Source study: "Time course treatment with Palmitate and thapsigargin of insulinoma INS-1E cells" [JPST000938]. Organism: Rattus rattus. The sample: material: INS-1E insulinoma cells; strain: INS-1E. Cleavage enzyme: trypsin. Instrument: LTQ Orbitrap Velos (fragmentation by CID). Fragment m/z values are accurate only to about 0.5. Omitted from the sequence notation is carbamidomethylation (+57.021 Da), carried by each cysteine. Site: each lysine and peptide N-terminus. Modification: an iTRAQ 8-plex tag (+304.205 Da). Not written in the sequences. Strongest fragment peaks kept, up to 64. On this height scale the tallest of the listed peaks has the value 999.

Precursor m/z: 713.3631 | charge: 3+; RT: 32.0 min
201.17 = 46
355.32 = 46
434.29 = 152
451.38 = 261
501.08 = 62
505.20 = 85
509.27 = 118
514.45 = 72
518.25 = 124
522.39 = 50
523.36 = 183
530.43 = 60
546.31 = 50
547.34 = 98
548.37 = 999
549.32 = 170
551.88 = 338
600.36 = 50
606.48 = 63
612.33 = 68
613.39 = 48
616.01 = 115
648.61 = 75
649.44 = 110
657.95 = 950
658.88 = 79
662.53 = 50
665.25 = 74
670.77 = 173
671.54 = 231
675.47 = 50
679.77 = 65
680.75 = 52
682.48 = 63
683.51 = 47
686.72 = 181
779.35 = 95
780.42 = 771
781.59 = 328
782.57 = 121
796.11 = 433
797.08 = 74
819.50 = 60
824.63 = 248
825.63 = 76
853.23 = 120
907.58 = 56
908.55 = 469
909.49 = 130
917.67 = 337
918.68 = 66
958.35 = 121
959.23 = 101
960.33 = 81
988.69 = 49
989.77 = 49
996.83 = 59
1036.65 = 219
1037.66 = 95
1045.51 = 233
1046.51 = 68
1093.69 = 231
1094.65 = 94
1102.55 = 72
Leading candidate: EACDQHGPDIYPK [very high]
Modified residues: only the fixed ones | Monoisotopic mass: 2137.0724 Da | Bonds covered: 10 of 12 | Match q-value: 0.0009 | Protein: Oxygen-dependent coproporphyrinogen-III oxidase, mitochondrial (Cpox, Q3B7D0) | Measured neutral mass: 2137.067 Da | Stretches of unproven order: A2-C3, I10-Y11
Annotated peaks: 451.38 = y1, 548.37 = y2, 824.63 = y4, 1036.65 = y6, 1093.69 = y7, 547.34 = y7++, 616.01 = y8++, 853.23 = y12++, 434.29 = b1, 665.25 = b3, 780.42 = b4, 908.55 = b5, 1045.51 = b6, 523.36 = b6++, 1102.55 = b7, 551.88 = b7++, 600.36 = b8++, 657.95 = b9++, 796.11 = b11++, 530.43 = y2-H2O, 549.32 = y2 isotope, 781.59 = b4 isotope, 825.63 = y4 isotope, 909.49 = b5 isotope, 1037.66 = y6 isotope, 1046.51 = b6 isotope, 1094.65 = y7 isotope